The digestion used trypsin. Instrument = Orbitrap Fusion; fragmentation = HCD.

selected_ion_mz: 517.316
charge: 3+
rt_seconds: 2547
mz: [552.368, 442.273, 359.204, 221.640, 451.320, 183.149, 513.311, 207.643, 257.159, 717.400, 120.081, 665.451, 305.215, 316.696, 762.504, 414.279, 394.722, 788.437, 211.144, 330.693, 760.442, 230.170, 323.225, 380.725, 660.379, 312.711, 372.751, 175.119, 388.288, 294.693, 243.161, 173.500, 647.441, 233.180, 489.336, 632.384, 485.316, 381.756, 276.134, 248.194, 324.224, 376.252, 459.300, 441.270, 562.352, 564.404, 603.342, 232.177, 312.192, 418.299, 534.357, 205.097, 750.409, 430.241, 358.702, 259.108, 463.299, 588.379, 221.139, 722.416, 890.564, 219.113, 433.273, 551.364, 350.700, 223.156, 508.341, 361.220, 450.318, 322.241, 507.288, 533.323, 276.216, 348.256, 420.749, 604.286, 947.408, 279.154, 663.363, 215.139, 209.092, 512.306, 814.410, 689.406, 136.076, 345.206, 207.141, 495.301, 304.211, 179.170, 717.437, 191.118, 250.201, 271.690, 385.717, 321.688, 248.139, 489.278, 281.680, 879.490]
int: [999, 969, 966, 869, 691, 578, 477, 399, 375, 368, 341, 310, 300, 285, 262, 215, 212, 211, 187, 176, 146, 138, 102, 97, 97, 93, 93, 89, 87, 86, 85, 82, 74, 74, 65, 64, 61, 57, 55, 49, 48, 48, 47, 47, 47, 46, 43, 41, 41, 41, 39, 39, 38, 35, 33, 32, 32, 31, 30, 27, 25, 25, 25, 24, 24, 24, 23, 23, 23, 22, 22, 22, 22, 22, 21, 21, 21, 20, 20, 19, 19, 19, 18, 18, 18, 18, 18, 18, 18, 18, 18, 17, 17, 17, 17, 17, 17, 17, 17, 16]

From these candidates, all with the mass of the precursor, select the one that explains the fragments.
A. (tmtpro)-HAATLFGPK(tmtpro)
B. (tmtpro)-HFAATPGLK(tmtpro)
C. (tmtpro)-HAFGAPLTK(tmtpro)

Answer C: (tmtpro)-HAFGAPLTK(tmtpro). Compare the matched b and y ions: 6 for A, 7 for B and 16 for C.

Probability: 0.99
Marked peaks: {"y1+": 451.320, "y2+": 552.368, "y3+": 665.451, "y4+": 762.504, "y4++": 381.756, "y6+": 890.564, "b1+": 442.273, "b1++": 221.640, "b2+": 513.311, "b2++": 257.159, "b3+": 660.379, "b3++": 330.693, "b4+": 717.400, "b4++": 359.204, "b5+": 788.437, "b5++": 394.722, "y2-H2O+": 534.357, "y3-H2O+": 647.441, "y3-H2O++": 324.224, "y4-H2O++": 372.751, "b2-H2O+": 495.301, "b3-H2O++": 321.688, "b5-H2O++": 385.717, "a1+": 414.279, "a2+": 485.316, "a3+": 632.384, "a4+": 689.406, "a5+": 760.442, "int. PL-CO": 183.149, "int. AF-CO": 191.118, "int. FG": 205.097, "int. PL": 211.144, "int. LT": 215.139, "int. AF": 219.113, "int. AFG": 276.134, "int. PLT": 312.192, "imm(F)": 120.081, "whole tag": 305.215}